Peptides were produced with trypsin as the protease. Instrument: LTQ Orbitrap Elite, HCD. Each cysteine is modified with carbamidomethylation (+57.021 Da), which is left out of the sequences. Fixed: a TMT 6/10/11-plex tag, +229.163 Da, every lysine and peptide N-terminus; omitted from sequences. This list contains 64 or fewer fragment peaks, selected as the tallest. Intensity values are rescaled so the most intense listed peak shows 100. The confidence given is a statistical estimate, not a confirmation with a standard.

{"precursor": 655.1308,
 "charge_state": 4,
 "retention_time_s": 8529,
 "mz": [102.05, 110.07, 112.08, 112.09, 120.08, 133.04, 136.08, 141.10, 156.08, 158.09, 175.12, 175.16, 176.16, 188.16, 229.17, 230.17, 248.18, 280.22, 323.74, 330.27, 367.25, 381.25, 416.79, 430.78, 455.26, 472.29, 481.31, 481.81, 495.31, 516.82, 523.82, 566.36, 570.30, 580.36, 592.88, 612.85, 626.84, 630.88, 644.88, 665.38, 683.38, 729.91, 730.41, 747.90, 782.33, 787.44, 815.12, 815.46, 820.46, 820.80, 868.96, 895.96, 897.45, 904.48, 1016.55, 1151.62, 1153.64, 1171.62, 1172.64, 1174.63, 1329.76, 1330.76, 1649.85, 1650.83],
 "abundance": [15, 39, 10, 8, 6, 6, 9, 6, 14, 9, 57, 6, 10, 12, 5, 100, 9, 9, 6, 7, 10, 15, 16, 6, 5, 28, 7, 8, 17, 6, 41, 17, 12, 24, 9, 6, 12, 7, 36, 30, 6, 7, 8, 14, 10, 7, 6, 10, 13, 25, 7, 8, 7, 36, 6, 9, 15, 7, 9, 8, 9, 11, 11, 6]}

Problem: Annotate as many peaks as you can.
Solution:
mz,ion
230.17,cleaved tag
175.12,y1
523.82,b6^2+
644.88,b8^2+
665.38,y9^2+
580.36,b7^2+
495.31,b5^2+
102.05,imm(E)
381.25,b3^2+
1330.76,y9 isotope
158.09,y1-17
1329.76,y9
112.09,imm(R-17)
730.41,y10^2+ isotope
729.91,y10^2+
516.82,y6^2+
133.04,imm(C(cam))
430.78,b4^2+

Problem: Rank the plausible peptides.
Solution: KSSVEGLEPAENKCLLR 0.99

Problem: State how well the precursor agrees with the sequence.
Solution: Calculated m/z 655.1292 implies an error of +2.4 ppm.